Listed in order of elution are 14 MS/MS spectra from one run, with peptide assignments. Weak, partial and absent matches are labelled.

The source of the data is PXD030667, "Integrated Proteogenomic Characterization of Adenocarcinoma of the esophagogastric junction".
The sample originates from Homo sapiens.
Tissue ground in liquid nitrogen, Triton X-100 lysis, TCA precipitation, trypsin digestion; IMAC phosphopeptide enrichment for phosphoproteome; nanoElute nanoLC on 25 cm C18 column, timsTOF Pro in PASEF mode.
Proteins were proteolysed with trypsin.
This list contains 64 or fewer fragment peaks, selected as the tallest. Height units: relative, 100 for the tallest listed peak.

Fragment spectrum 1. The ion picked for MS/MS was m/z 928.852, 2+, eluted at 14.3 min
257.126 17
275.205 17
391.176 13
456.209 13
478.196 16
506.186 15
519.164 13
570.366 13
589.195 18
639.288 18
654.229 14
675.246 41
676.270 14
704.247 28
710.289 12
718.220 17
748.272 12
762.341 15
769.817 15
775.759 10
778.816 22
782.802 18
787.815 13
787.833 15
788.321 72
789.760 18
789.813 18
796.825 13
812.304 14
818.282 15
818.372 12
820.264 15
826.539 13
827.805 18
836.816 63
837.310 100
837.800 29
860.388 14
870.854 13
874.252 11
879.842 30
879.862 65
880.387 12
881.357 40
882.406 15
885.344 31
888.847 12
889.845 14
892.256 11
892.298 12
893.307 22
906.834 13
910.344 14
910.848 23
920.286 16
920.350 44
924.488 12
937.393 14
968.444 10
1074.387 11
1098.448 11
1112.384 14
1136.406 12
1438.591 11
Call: S[Phospho]PHSDVGC[Carbamidomethyl]SSDEDGTVK, 35%; SPHS[Phospho]DVGC[Carbamidomethyl]SSDEDGTVK, 15%; something unlisted, 50%
Fragment annotation (top candidate):
| m/z | ion |
|---|---|
| 391.176 | b4-H3PO4 |
| 676.270 | y13-NH3^2 |
| 718.220 | b13-H2O^2 |
| 787.815 | y15-H2O^2 |
| 788.321 | y15-NH3^2 |
| 796.825 | y15^2 |
| 879.862 | p-H3PO4^2 |
| 892.298 | a8 |
| 920.286 | b8 |
| 920.350 | p-NH3^2 |
| 937.393 | y9 |
| 1438.591 | y14-NH3 |

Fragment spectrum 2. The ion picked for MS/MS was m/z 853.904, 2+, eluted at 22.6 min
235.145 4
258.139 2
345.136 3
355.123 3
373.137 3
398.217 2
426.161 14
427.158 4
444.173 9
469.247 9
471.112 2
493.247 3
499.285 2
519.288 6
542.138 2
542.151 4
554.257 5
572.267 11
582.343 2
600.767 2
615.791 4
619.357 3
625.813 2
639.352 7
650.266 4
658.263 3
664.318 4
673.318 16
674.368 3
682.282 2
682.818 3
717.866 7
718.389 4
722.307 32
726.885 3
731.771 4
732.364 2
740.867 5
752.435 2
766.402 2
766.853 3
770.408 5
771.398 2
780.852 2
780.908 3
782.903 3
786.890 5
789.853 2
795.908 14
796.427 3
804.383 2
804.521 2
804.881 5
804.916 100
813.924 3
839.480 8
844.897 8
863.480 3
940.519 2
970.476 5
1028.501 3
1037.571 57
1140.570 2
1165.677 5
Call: S[Phospho]SSEAKPTSLGLAGGHK, 90%; SS[Phospho]SEAKPTSLGLAGGHK, 5%
Fragment annotation (top candidate):
| m/z | ion |
|---|---|
| 373.137 | b4-H3PO4 |
| 398.217 | y4 |
| 426.161 | b8-NH3^2 |
| 444.173 | b5-H3PO4 |
| 469.247 | y5 |
| 471.112 | b4 |
| 519.288 | y11^2 |
| 542.151 | b5 |
| 572.267 | b6-H3PO4 |
| 582.343 | y6 |
| 639.352 | y7 |
| 674.368 | y14-H2O^2 |
| 718.389 | y15-NH3^2 |
| 726.885 | y15^2 |
| 752.435 | y8 |
| 770.408 | y16^2 |
| 780.852 | b16^2 |
| 804.916 | p-H3PO4^2 |
| 839.480 | y9 |
| 844.897 | p-H2O^2 |
| 940.519 | y10 |
| 970.476 | b10-H3PO4 |
| 1037.571 | y11 |
| 1140.570 | b12-H3PO4 |
| 1165.677 | y12 |

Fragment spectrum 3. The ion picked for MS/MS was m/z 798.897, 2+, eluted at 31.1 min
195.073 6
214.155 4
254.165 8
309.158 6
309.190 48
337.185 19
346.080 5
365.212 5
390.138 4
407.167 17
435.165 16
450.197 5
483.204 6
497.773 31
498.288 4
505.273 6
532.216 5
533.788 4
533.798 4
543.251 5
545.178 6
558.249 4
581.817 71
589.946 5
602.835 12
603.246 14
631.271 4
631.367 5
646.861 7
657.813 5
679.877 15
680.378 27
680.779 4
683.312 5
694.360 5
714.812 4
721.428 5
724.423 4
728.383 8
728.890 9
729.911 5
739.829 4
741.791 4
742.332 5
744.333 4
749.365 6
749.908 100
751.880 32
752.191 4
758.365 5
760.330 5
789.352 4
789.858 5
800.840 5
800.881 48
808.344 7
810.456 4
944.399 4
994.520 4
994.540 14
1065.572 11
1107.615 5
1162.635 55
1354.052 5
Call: AS[Phospho]PVPAPSSGLHAAVR, 90%
Fragment annotation:
| m/z | ion |
|---|---|
| 337.185 | b4-H3PO4 |
| 407.167 | a4 |
| 435.165 | b4 |
| 497.773 | y10^2 |
| 505.273 | b6-H3PO4 |
| 532.216 | b5 |
| 581.817 | y12^2 |
| 603.246 | b6 |
| 679.877 | y14^2 |
| 749.908 | p-H3PO4^2 |
| 810.456 | y8 |
| 994.540 | y10 |
| 1065.572 | y11 |
| 1162.635 | y12 |

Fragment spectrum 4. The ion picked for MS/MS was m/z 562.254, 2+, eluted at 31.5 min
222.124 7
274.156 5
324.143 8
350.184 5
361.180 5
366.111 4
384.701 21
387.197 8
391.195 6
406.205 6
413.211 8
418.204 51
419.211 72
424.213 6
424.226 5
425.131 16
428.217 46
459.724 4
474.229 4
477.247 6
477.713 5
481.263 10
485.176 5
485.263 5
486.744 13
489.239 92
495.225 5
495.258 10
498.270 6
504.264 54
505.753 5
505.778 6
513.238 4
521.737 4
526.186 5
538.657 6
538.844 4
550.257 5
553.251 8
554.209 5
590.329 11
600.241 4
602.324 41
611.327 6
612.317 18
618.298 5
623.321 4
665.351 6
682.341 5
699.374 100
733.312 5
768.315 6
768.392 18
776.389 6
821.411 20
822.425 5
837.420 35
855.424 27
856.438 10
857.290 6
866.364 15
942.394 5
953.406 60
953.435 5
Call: GLSS[Phospho]PLAGEGR, 99%
Fragment annotation:
| m/z | ion |
|---|---|
| 361.180 | y3 |
| 384.701 | y8-H3PO4^2 |
| 418.204 | y4 |
| 428.217 | y9-H3PO4^2 |
| 489.239 | y5 |
| 553.251 | p-H2O^2 |
| 602.324 | y6 |
| 665.351 | b8-H3PO4 |
| 682.341 | y7-NH3 |
| 699.374 | y7 |
| 768.392 | y8-H3PO4 |
| 855.424 | y9-H3PO4 |
| 866.364 | y8 |
| 953.406 | y9 |

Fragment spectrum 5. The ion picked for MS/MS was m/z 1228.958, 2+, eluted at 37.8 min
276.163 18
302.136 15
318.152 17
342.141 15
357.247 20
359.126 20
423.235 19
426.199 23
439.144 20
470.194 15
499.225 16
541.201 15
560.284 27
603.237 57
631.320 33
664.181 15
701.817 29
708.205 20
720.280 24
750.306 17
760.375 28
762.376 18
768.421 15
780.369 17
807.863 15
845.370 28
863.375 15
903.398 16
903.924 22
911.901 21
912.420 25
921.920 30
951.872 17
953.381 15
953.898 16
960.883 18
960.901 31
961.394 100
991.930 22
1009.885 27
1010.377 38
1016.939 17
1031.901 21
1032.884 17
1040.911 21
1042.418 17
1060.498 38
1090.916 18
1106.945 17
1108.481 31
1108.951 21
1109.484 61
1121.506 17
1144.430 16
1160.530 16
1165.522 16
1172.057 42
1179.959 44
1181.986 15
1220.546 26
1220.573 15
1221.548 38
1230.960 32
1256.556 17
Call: MFC[Carbamidomethyl]PPSGSGS[Phospho]ANS[Phospho]QEEAHFTR, 50%; MFC[Carbamidomethyl]PPSGS[Phospho]GSANS[Phospho]QEEAHFTR, 25%; MFC[Carbamidomethyl]PPS[Phospho]GSGSANS[Phospho]QEEAHFTR, 10%; MFC[Carbamidomethyl]PPSGS[Phospho]GS[Phospho]ANSQEEAHFTR, 5%; something unlisted, 10%
Fragment annotation (top candidate):
| m/z | ion |
|---|---|
| 276.163 | y2 |
| 423.235 | y3 |
| 439.144 | b3 |
| 560.284 | y4 |
| 631.320 | y5 |
| 720.280 | b6 |
| 760.375 | y6 |
| 960.901 | y18-H3PO4^2 |
| 1009.885 | y18^2 |
| 1040.911 | y19-H3PO4^2 |
| 1179.959 | p-H3PO4^2 |

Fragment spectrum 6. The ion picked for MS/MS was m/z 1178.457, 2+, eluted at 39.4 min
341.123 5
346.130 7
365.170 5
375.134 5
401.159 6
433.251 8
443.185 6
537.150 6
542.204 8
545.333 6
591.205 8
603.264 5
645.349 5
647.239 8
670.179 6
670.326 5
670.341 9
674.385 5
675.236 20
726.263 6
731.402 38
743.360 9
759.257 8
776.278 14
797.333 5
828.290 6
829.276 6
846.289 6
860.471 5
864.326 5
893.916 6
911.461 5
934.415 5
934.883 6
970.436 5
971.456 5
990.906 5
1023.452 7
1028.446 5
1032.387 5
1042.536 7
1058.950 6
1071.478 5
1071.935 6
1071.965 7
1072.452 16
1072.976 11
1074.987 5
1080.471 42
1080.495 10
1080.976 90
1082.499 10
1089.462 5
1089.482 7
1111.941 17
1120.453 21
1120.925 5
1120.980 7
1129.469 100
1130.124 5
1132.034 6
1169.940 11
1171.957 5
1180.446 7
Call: DSGNWDTSGS[Phospho]ELS[Phospho]EGELEKR, 70%; DSGNWDTS[Phospho]GSELS[Phospho]EGELEKR, 15%; something unlisted, 15%
Fragment annotation (top candidate):
| m/z | ion |
|---|---|
| 542.204 | b5-H2O |
| 545.333 | y4 |
| 647.239 | a6 |
| 674.385 | y5 |
| 675.236 | b6 |
| 731.402 | y6 |
| 759.257 | b7-NH3 |
| 776.278 | b7 |
| 846.289 | b8-NH3 |
| 1028.446 | y18-H3PO4^2 |
| 1042.536 | y9-H3PO4 |
| 1071.965 | y19-H3PO4^2 |
| 1111.941 | y19-H2O^2 |
| 1120.925 | y19^2 |
| 1129.469 | p-H3PO4^2 |
| 1169.940 | p-NH3^2 |

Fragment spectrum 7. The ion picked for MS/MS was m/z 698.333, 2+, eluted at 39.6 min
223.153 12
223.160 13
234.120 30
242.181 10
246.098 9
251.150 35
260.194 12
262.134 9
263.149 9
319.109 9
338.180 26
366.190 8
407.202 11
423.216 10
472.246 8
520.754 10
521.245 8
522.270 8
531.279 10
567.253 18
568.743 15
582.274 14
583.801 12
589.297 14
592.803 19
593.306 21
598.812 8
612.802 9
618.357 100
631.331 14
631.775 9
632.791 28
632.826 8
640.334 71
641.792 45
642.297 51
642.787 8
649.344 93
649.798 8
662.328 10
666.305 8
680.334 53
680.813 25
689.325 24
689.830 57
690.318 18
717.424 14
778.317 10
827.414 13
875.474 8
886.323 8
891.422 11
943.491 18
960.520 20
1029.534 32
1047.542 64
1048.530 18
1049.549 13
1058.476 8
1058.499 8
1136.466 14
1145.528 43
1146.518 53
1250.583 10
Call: LHSS[Phospho]SSVPNFLK, 40%; LHSSS[Phospho]SVPNFLK, 30%; LHSSSS[Phospho]VPNFLK, 30%
Fragment annotation (top candidate):
| m/z | ion |
|---|---|
| 223.153 | a2 |
| 251.150 | b2 |
| 260.194 | y2 |
| 338.180 | b3 |
| 407.202 | b4-H3PO4 |
| 520.754 | y9-H2O^2 |
| 521.245 | y9-NH3^2 |
| 568.743 | b10^2 |
| 592.803 | y11-H3PO4^2 |
| 593.306 | y11-H3PO4^2 13C |
| 618.357 | y5 |
| 632.791 | y11-H2O^2 |
| 641.792 | y11^2 |
| 642.297 | y11^2 13C |
| 649.344 | p-H3PO4^2 |
| 680.334 | b7-H3PO4 |
| 689.325 | p-H2O^2 |
| 689.830 | p-NH3^2 |
| 717.424 | y6 |
| 778.317 | b7 |
| 891.422 | b9-H3PO4 |
| 960.520 | y9-H3PO4 |
| 1047.542 | y10-H3PO4 |
| 1058.499 | y9 |
| 1136.466 | b10 |
| 1145.528 | y10 |

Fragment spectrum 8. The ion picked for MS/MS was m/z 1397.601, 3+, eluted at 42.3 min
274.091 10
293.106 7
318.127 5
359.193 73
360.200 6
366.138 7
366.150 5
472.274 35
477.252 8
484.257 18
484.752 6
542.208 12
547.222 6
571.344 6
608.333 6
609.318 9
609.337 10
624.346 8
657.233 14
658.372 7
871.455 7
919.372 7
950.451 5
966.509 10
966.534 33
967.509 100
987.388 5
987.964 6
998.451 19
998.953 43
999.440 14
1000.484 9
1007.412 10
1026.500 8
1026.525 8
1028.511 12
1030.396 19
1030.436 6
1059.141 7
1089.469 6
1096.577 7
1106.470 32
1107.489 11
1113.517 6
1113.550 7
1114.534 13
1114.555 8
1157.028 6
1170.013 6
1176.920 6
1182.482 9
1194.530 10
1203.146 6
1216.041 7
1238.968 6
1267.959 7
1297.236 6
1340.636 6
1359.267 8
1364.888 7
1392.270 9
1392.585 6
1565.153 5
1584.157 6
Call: APTPVSAS[Phospho]SEVSPESQEDSETPAEEDSGSEQPPNSVLPDK, 30%; APTPVSASS[Phospho]EVSPESQEDSETPAEEDSGSEQPPNSVLPDK, 20%; APTPVS[Phospho]ASSEVSPESQEDSETPAEEDSGSEQPPNSVLPDK, 15%; APT[Phospho]PVSASSEVSPESQEDSETPAEEDSGSEQPPNSVLPDK, 15%; something unlisted, 20%
Fragment annotation (top candidate):
| m/z | ion |
|---|---|
| 359.193 | y3 |
| 472.274 | y4 |
| 542.208 | PAEED internal |
| 571.344 | y5 |
| 624.346 | b7 |
| 658.372 | y6 |
| 966.534 | y9 |
| 998.451 | y19^2 |
| 998.953 | y19^2 13C |
| 1007.412 | b10 |
| 1106.470 | b11 |
| 1113.517 | y21^2 |
| 1157.028 | y22^2 |
| 1584.157 | y30-NH3^2 |

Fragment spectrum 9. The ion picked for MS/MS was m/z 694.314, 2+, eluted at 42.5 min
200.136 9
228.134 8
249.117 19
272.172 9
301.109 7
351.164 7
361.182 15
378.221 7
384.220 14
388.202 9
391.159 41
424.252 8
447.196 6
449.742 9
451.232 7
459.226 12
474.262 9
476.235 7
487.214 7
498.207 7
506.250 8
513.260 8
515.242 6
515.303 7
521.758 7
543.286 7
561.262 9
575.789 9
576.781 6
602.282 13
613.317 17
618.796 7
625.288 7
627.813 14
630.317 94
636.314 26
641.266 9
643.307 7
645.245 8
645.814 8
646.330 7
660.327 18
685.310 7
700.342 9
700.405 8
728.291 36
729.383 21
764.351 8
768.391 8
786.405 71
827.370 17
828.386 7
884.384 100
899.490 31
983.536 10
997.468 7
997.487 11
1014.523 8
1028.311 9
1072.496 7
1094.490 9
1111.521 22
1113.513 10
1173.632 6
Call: FENLGVSS[Phospho]LGER, 99%
Fragment annotation:
| m/z | ion |
|---|---|
| 228.134 | NL internal |
| 361.182 | y3 |
| 384.220 | NLGV internal |
| 391.159 | b3 |
| 474.262 | y4 |
| 487.214 | b4-NH3 |
| 543.286 | y5-H3PO4 |
| 561.262 | b5 |
| 630.317 | y6-H3PO4 |
| 641.266 | y5 |
| 643.307 | b6-NH3 |
| 660.327 | b6 |
| 685.310 | p-H2O^2 |
| 728.291 | y6 |
| 729.383 | y7-H3PO4 |
| 786.405 | y8-H3PO4 |
| 827.370 | y7 |
| 884.384 | y8 |
| 899.490 | y9-H3PO4 |
| 997.468 | y9 |
| 1094.490 | y10-NH3 |
| 1111.521 | y10 |

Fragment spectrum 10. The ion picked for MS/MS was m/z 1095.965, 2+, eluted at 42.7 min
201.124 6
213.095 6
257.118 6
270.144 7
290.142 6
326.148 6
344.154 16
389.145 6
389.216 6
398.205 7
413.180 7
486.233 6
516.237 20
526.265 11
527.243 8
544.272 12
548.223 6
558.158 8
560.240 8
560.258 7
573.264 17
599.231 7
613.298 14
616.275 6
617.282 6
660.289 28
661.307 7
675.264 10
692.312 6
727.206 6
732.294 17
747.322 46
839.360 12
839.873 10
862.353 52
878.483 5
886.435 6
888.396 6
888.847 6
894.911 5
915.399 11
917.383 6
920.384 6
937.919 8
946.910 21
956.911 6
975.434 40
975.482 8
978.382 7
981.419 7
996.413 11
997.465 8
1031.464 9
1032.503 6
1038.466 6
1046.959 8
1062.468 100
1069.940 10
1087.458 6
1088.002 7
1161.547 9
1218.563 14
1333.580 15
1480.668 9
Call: TVSQQS[Phospho]FDGVSLDSSGPEDR, 98%
Fragment annotation:
| m/z | ion |
|---|---|
| 201.124 | b2 |
| 270.144 | b3-H2O |
| 290.142 | y2 |
| 326.148 | SQQ-H2O internal |
| 344.154 | SQQ internal |
| 398.205 | b4-H2O |
| 516.237 | y4 |
| 526.265 | b5-H2O |
| 527.243 | b5-NH3 |
| 544.272 | b5 |
| 558.158 | QS[Phospho]FD internal |
| 573.264 | y5 |
| 613.298 | b6-H3PO4 |
| 660.289 | y6 |
| 747.322 | y7 |
| 839.360 | y16-H3PO4^2 |
| 862.353 | y8 |
| 946.910 | y18-H3PO4^2 |
| 975.434 | y9 |
| 1031.464 | b10-H3PO4 |
| 1046.959 | p-H3PO4^2 |
| 1062.468 | y10 |
| 1087.458 | p-NH3^2 |
| 1161.547 | y11 |
| 1218.563 | y12 |
| 1333.580 | y13 |
| 1480.668 | y14 |

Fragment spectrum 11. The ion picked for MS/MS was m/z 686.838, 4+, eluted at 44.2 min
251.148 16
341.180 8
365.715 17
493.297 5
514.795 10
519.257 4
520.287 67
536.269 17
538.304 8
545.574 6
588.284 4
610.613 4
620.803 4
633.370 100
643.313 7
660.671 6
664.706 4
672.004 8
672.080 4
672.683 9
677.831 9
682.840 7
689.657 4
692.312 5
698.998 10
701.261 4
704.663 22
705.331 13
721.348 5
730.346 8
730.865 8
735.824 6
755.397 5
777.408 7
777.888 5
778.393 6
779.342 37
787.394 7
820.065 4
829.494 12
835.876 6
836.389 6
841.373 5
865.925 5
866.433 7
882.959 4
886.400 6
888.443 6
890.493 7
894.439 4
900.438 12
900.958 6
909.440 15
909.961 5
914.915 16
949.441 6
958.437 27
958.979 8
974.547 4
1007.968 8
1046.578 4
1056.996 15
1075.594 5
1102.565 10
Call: HIPTALPVSGTLSSS[Phospho]NPDLLQSHHR, 90%; HIPTALPVSGTLSS[Phospho]SNPDLLQSHHR, 5%
Fragment annotation (top candidate):
| m/z | ion |
|---|---|
| 251.148 | b2 |
| 341.180 | PVSG internal |
| 365.715 | b7^2 |
| 520.287 | b5 |
| 536.269 | y4 |
| 633.370 | b6 |
| 643.313 | y11-H3PO4^2 |
| 692.312 | y11^2 |
| 704.663 | y19^3 |
| 730.346 | y13-H3PO4^2 |
| 735.824 | y12^2 |
| 777.408 | y6 |
| 779.342 | y13^2 |
| 829.494 | b8 |
| 835.876 | y14^2 |
| 865.925 | y16-H3PO4^2 |
| 866.433 | y16-H3PO4^2 13C |
| 886.400 | y15^2 |
| 890.493 | y7 |
| 909.440 | y17-H3PO4^2 |
| 914.915 | y16^2 |
| 949.441 | y17-H2O^2 |
| 958.437 | y17^2 |
| 958.979 | y18-H3PO4^2 |
| 1007.968 | y18^2 |
| 1102.565 | y9 |

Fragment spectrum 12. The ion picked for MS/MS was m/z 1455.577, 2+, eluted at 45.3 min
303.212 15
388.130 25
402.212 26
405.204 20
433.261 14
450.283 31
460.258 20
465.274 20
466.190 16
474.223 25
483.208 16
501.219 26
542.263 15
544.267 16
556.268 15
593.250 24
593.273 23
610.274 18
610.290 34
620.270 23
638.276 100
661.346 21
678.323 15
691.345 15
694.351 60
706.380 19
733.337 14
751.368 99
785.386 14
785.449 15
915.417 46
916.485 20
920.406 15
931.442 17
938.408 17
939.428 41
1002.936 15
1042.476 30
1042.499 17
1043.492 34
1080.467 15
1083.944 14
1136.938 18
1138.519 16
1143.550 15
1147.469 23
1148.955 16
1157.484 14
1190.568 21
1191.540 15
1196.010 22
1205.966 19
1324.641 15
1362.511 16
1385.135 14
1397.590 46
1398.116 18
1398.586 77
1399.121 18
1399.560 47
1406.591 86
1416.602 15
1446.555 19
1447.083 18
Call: EEEIHIYQFPEC[Carbamidomethyl]DS[Phospho]DEDEDFKR, 90%
Fragment annotation:
| m/z | ion |
|---|---|
| 303.212 | y2 |
| 388.130 | b3 |
| 433.261 | y3-NH3 |
| 450.283 | y3 |
| 483.208 | b4-H2O |
| 501.219 | b4 |
| 620.270 | b5-H2O |
| 638.276 | b5 |
| 694.351 | y5 |
| 733.337 | b6-H2O |
| 751.368 | b6 |
| 920.406 | y7-H2O |
| 938.408 | y7 |
| 1042.476 | b8 |
| 1136.938 | y17^2 |
| 1406.591 | p-H3PO4^2 |
| 1446.555 | p-H2O^2 |
| 1447.083 | p-NH3^2 |

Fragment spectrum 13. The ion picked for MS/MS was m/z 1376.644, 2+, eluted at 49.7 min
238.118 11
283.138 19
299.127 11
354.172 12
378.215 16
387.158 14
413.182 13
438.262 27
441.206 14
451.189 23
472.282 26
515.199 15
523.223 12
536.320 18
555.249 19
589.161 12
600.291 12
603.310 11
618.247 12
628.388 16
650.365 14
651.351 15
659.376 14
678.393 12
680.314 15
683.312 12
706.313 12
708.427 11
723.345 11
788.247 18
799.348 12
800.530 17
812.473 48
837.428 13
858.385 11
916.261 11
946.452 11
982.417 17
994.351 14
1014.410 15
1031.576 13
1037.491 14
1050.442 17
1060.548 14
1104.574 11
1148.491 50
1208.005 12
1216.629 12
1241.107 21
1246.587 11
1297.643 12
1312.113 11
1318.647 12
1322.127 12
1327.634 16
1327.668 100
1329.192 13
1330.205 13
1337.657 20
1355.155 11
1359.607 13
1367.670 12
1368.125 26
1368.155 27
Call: SSSC[Carbamidomethyl]GDTELLGQATLPVGS[Phospho]PSRPLSR, 55%; something unlisted, 45%
Fragment annotation:
| m/z | ion |
|---|---|
| 472.282 | y4 |
| 628.388 | y5 |
| 812.473 | y7 |
| 1050.442 | b10 |
| 1327.668 | p-H3PO4^2 |
| 1367.670 | p-H2O^2 |
| 1368.125 | p-NH3^2 |

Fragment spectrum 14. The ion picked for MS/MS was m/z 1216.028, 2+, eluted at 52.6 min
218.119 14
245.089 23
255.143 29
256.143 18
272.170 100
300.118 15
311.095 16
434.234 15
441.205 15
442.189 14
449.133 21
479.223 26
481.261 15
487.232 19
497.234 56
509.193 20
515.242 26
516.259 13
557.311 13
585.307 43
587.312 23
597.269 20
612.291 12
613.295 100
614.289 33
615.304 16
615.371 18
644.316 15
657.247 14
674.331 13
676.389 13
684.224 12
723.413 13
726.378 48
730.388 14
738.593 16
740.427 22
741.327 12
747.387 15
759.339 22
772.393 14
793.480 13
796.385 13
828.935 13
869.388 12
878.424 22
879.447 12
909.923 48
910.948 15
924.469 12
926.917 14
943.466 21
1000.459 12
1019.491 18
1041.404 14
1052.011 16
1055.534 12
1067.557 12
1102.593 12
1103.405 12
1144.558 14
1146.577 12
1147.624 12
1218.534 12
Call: LSSSGT[Phospho]PM[Oxidation]LAGVSEYELPEDPR, 35%; LSSSGTPM[Oxidation]LAGVS[Phospho]EYELPEDPR, 15%; LSSS[Phospho]GTPM[Oxidation]LAGVSEYELPEDPR, 15%; LS[Phospho]SSGTPM[Oxidation]LAGVSEYELPEDPR, 15%; something unlisted, 20%
Fragment annotation (top candidate):
| m/z | ion |
|---|---|
| 255.143 | y2-NH3 |
| 272.170 | y2 |
| 515.242 | b6-H3PO4 |
| 585.307 | PM[Oxidation]LAGV internal |
| 612.291 | b7-H3PO4 |
| 613.295 | y5 |
| 726.378 | y6 |
| 759.339 | b8-H3PO4 |
| 909.923 | y16^2 |
| 943.466 | b10-H3PO4 |
| 1000.459 | y17^2 |